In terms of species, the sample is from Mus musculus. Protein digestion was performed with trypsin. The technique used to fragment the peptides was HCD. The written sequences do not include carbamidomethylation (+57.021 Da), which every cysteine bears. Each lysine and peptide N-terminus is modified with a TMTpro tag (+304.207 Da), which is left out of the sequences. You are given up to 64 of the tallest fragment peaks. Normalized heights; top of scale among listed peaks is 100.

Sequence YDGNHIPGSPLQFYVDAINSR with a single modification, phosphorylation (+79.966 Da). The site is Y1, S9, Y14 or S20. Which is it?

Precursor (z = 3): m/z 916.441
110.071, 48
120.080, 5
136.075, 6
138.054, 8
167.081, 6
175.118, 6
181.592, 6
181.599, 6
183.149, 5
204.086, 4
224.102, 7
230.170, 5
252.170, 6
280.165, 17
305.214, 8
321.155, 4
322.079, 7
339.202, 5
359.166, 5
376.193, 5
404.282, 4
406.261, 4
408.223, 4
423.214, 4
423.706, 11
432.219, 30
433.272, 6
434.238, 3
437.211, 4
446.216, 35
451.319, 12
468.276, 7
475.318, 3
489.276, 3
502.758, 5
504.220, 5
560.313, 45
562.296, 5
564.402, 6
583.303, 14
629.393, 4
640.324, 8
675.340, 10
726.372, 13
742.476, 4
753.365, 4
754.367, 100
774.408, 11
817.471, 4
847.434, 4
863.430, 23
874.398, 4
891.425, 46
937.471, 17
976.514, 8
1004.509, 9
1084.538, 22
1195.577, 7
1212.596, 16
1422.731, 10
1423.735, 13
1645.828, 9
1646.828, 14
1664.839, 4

The position is S9, as in YDGNHIPGS(+79.97)PLQFYVDAINSR. Supporting ion data: y8 at 937.471, y10 at 1212.596 and y12 at 1422.731. Fit: S9, not Y14. It is S9, and not Y1, that fits b5^2+ at 446.216, b4 at 754.367 and b5 at 891.425. A fit to y5 at 560.313, y8 at 937.471 and y10 at 1212.596 is obtained with S9 and not with S20.

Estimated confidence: 0.99
Matched peaks:
175.118	y1
376.193	y3
489.276	y4
560.313	y5
675.340	y6
774.408	y7
937.471	y8
1084.538	y9
1212.596	y10
1422.731	y12
468.276	b1
583.303	b2
640.324	b3
754.367	b4
891.425	b5
446.216	b5^2+
1004.509	b6
502.758	b6^2+
359.166	y3-NH3
1195.577	y10-NH3
1645.828	y15-H3PO4
874.398	b5-NH3
437.211	b5-H2O^2+
726.372	a4
863.430	a5
976.514	a6
322.079	internal PGS(+79.97)
339.202	internal PLQ
110.071	immonium H
120.080	immonium F
136.075	immonium Y
305.214	cleaved tag
1423.735	y12 iso1
1646.828	y15-H3PO4 iso1